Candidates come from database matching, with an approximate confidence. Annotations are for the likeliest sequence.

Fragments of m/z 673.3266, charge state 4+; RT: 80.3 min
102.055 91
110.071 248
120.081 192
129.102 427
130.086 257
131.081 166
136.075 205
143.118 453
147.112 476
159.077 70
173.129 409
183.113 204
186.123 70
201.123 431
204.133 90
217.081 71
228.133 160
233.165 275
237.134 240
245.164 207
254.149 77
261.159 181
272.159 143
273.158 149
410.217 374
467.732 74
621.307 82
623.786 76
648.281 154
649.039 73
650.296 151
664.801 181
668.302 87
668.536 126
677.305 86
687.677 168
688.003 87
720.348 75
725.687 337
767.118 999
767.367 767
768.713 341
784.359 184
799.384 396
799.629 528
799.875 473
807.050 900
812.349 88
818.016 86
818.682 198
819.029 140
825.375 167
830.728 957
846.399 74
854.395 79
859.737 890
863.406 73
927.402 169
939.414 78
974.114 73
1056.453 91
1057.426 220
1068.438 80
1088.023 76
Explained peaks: 147.112 [y1 +K] | 410.217 [y7²⁺] | 467.732 [y8²⁺ +D] | 687.677 [y19³⁺] | 1088.023 [y20²⁺ +N] | 725.687 [y20³⁺] | 768.713 [y21³⁺ +E] | 807.050 [y22³⁺ +N[Deamidated]] | 830.728 [y23³⁺ +A] | 859.737 [y24³⁺ +S] | 201.123 [b2 +IS] | 272.159 [b3 +A] | 129.102 [y1-H2O] | 130.086 [y1-NH3] | 664.801 [y12-H2O²⁺] | 183.113 [b2-H2O] | 254.149 [b3-H2O] | 173.129 [a2] | 131.081 [internal-SA-CO] | 159.077 [internal-SA] | 228.133 [internal-QV] | 102.055 [immonium E]
ID: ISAN[Deamidated]ENSLAVRSTPAEDDSRDSQVK
How sure: 0.50
Not ruled out: ISANEN[Deamidated]SLAVRSTPAEDDSRDSQVK [0.35]
These differ only in where the modification sits.

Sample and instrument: The sample was taken from Homo sapiens. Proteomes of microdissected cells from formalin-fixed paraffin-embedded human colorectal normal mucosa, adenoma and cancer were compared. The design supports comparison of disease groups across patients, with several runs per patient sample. The proteins were cleaved with trypsin. The fragmentation method was HCD.